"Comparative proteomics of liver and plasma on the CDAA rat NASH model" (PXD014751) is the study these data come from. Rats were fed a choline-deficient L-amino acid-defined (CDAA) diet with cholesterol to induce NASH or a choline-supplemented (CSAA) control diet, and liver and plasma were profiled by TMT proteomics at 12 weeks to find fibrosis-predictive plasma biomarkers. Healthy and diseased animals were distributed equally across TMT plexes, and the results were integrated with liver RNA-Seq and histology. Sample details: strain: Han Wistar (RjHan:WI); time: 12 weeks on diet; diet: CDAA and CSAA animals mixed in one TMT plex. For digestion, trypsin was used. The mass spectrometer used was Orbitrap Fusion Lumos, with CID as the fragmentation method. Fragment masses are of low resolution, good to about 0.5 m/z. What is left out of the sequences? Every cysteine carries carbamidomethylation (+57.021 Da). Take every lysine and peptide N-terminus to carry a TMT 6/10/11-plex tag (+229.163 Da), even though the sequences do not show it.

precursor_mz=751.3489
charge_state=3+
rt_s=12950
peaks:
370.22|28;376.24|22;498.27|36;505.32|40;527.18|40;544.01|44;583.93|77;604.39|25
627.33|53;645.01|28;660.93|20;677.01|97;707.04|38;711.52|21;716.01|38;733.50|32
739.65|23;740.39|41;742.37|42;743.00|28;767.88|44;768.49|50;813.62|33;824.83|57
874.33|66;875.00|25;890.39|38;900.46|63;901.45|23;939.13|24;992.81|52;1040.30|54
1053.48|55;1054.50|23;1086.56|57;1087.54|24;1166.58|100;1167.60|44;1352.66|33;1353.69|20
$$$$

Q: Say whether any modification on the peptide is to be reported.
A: No, none to report.

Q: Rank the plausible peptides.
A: GETDEEYLWCIEQTLH [99%]

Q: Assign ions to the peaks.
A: 370.22 (y3), 498.27 (y4), 544.01 (y8(2+)), 583.93 (b8(2+)), 604.39 (a4), 627.33 (y5), 677.01 (b9(2+)), 740.39 (y6), 813.62 (b11(2+)), 890.39 (b6), 900.46 (y7), 901.45 (y7 isotope), 992.81 (b14(2+)), 1053.48 (b7), 1054.50 (b7 isotope), 1086.56 (y8), 1087.54 (y8 isotope), 1166.58 (b8), 1167.60 (b8 isotope), 1352.66 (b9), 1353.69 (b9 isotope)

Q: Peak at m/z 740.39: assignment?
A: The signal at m/z 740.39 is annotated y6: the last 6 residues (IEQTLH), charge 1+.

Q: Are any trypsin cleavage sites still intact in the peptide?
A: None.

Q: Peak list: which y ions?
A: y3, y4, y5, y6, y7 and y8.